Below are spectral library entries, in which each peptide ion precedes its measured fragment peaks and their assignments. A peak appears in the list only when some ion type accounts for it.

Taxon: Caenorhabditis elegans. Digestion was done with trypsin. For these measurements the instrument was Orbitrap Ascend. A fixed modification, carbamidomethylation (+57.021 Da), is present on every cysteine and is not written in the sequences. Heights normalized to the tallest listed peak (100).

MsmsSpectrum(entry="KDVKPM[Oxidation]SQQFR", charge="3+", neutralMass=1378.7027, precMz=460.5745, productMz=[120.081,158.092,175.119,227.103,228.171,245.095,322.187,325.187,326.170,343.197,439.242,446.705,450.246,454.571,454.899,487.264,510.751,519.263,536.797,561.279,568.798,578.304,594.311,617.305,617.800,626.311,648.311,665.337,748.373,812.371,845.426,891.413,892.397,909.424,1037.514], I=[2,3,7,6,2,2,5,2,3,3,13,2,8,3,100,7,2,20,4,2,17,6,14,2,4,64,2,17,7,4,50,2,2,47,2], label=["immonium F","y1-NH3","y1","b2-NH3","internal-VK","internal-PM[Oxidation]","y2","b3-H2O","b3-NH3","b3","p-CH4SO³⁺","y7-NH3²⁺","y3","p-H2O³⁺","p-NH3³⁺","y8-CH4SO²⁺","y8-NH3²⁺","y8²⁺","y9-CH4SO²⁺","y4-NH3","y9²⁺","y4","y10-CH4SO²⁺","y10-H2O²⁺","y10-NH3²⁺","y10²⁺","y5-NH3","y5","y6-CH4SO","y6","y7-CH4SO","y7-H2O","y7-NH3","y7","y8"])
Probability: 99%

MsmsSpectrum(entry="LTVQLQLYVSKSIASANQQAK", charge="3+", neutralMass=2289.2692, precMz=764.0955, productMz=[129.102,136.076,187.144,197.128,201.124,215.139,296.196,442.265,588.310,659.348,746.377,747.898,748.397,804.446,804.944,817.416,868.470,925.012,930.497,989.041,1017.531,1038.578,1232.658], I=[29,16,27,24,17,39,35,14,18,16,48,17,22,20,22,100,54,89,19,69,50,51,17], label=["y1-H2O","immonium Y","a2","b2-H2O","y2-NH3","b2","b3-H2O","b4","y5","y6","y7","y14²⁺","y14²⁺ M+1","y15²⁺","y15²⁺ M+1","y8","y16²⁺","y17²⁺","y9","y18²⁺","y10","y19²⁺","y12"])
Probability: 99%

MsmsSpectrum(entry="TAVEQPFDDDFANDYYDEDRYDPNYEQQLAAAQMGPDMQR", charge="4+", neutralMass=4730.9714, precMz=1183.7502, productMz=[136.076,145.097,173.092,175.119,200.103,212.103,229.118,240.098,244.166,257.124,258.108,272.160,303.178,357.177,383.192,401.203,434.218,504.208,511.250,529.261,590.210,632.267,646.298,703.319,760.326,773.382,834.359,945.388,962.418,1033.455,1104.493,1175.528,1288.614,1334.528,1336.571,1343.032,1416.680,1448.586,1449.081,1530.111,1565.647,1594.632,1658.667,1722.702], I=[10,8,11,8,4,5,6,13,4,6,7,10,7,8,4,11,16,6,7,23,5,6,42,100,11,4,51,10,35,43,47,43,11,4,4,17,5,4,9,7,4,7,4,5], label=["immonium Y","a2","b2","y1","internal-AQ","internal-PN","internal-VE","internal-EQ-H2O","a3","internal-QQ","internal-EQ","b3","y2","internal-VEQ","b4-H2O","b4","y3","internal-PNYE","b5-H2O","b5","internal-PFDDD","internal-PNYEQ","y5","y6","internal-PNYEQQ","b7","y7","y8-NH3","y8","y9","y10","y11","y12","b22-NH3²⁺","b12","b22²⁺","y13","b24²⁺","b24²⁺ M+1","b25²⁺","b14","b26²⁺","b27²⁺","b28²⁺"])
Probability: 99%

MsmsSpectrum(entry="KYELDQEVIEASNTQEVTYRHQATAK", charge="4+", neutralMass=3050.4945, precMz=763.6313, productMz=[129.102,215.139,243.134,390.233,421.208,453.714,503.250,534.292,559.789,624.311,649.322,659.829,683.011,716.370,759.376,759.624,766.895,777.378,815.407,823.916,858.921,867.432,888.412,889.399,893.945,894.439,902.950,906.420,958.467,958.964,967.472,987.475,988.469,1005.489,1015.011,1015.505,1024.014,1073.548,1075.567,1101.556,1118.573,1247.616], I=[13,6,16,5,6,14,12,7,5,9,9,4,8,12,6,7,20,16,7,27,14,70,4,4,11,21,81,81,21,36,100,4,20,90,6,15,69,8,6,5,24,8], label=["y1-H2O","internal-EL-CO","internal-EL","y4","b3","b7²⁺","b8²⁺","b4","b9²⁺","b10²⁺","b5","b11²⁺","y18³⁺","y12²⁺","p-NH3⁴⁺","p-NH3⁴⁺ M+1","y13²⁺","b6","y14-NH3²⁺","y14²⁺","y15-NH3²⁺","y15²⁺","b7-H2O","b7-NH3","y16-H2O²⁺","y16-NH3²⁺","y16²⁺","b7","y17-H2O²⁺","y17-NH3²⁺","y17²⁺","b8-H2O","b8-NH3","b8","y18-H2O²⁺","y18-NH3²⁺","y18²⁺","y19²⁺","y9","b9-NH3","b9","b10"])
Probability: 99%

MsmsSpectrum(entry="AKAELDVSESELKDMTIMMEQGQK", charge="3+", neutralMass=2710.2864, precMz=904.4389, productMz=[129.102,130.087,147.113,183.113,200.139,201.087,217.082,253.166,271.176,332.193,400.219,429.197,443.226,460.251,513.303,589.295,628.331,720.335,727.402,758.379,776.877,823.900,851.373,874.426,880.755,884.920,898.434,921.964,930.966,943.477,964.459,992.954,996.482,1042.493,1065.506,1100.001,1156.544,1159.550,1196.547,1221.067,1247.578,1256.585,1272.627,1311.573,1439.670,1552.756], I=[100,5,8,5,35,5,4,6,9,12,8,4,7,15,11,18,12,35,15,14,8,9,39,11,8,6,15,4,10,7,25,17,8,17,31,24,25,16,19,22,4,78,16,37,15,5], label=["y1-H2O","y1-NH3","y1","b2-NH3","b2","internal-AE","internal-SE","b3-H2O","b3","y3","b4","internal-AELD","y4-NH3","y4","b5","y5","b6","y6","b7","b14²⁺","y13²⁺","b15²⁺","y7","b16²⁺","y23³⁺","y15²⁺","p-H2O³⁺","b17-H2O²⁺","b17²⁺","b9","y8","y17²⁺","b18²⁺","y18²⁺","y9","y19²⁺","y20²⁺","b11","y10","y21²⁺","y22-H2O²⁺","y22²⁺","b12","y11","y12","y13"])
Probability: 99%

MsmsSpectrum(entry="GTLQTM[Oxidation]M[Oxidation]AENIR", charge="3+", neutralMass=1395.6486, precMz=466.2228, productMz=[131.082,159.076,175.119,254.150,288.203,402.245,499.225,531.292,554.251,587.799,602.327,619.794,685.362,749.360,832.399,933.444,997.441], I=[35,27,38,39,17,69,56,100,34,19,91,19,32,68,15,20,21], label=["a2","b2","y1","b3-H2O","y2","y3","y8²⁺","y4","y9-H2O²⁺","y10-CH4SO²⁺","y5","y10²⁺","y6-CH4SO","y6","y7-CH4SO","y8-CH4SO","y8"])
Probability: 99%